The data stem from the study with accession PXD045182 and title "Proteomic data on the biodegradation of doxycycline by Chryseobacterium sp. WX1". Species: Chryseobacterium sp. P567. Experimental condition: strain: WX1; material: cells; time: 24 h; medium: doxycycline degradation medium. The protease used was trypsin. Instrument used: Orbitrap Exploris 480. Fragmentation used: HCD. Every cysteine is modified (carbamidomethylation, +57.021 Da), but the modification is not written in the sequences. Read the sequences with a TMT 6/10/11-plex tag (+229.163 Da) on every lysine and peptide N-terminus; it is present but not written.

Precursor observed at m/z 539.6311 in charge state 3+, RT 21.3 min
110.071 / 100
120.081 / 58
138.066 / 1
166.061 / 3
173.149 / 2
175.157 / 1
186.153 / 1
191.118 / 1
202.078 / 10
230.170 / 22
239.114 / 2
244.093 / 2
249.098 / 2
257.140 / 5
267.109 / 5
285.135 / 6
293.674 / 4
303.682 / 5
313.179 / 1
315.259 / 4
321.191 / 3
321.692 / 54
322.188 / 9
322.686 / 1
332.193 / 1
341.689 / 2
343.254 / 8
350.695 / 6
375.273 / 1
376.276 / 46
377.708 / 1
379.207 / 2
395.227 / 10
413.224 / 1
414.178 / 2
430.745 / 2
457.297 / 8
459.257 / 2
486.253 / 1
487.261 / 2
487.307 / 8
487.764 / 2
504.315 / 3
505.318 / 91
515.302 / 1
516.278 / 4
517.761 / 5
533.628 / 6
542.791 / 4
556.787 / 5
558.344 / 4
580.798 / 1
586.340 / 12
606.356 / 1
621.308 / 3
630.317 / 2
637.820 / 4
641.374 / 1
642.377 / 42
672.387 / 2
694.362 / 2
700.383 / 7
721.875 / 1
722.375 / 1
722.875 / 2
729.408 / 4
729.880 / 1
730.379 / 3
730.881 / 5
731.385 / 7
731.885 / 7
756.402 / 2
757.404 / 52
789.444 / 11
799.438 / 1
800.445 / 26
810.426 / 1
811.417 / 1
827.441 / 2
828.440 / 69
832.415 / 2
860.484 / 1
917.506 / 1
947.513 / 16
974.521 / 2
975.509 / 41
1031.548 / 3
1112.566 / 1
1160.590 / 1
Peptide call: LNEGGGAFHEK
Certainty: 99%
Modified residues: only the fixed ones; Molecular formula: C66[13C]8H115N17[15N]2O21; Calculated mass: 1615.8724 Da; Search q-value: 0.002; Neutral mass: 1615.871 Da
Fragment ions: 110.071 = Imm-H; 505.318 = y2; 828.440 = b7; 120.081 = Imm-F; 321.692 = y3^2; 757.404 = b6; 376.276 = y1; 642.377 = y3; 975.509 = b8; 800.445 = a7; 230.170 = intact tag; 947.513 = a8; 586.340 = b3; 789.444 = y4; 395.227 = y4^2; 457.297 = b2; 487.307 = y2-H2O; 343.254 = b1; 700.383 = b5; 285.135 = int. FH; 533.628 = precursor-H2O^3; 267.109 = int. HE; 556.787 = b9^2; 257.140 = int. FH-CO; 729.408 = a6; 637.820 = y10^2; 516.278 = y8^2; 558.344 = a3; 315.259 = a1; 1031.548 = y8; 621.308 = b10^2; 239.114 = int. HE-CO; 974.521 = y7; 487.764 = y7^2; 459.257 = y6^2; 672.387 = a5; 430.745 = y5^2; 249.098 = int. HE-H2O; 244.093 = int. NE; 414.178 = int. FHE; 811.417 = b7-NH3; 580.798 = y9^2; 1112.566 = b9; 860.484 = y5; 1160.590 = y9; 313.179 = y3-NH3^2; 810.426 = b7-H2O; 917.506 = y6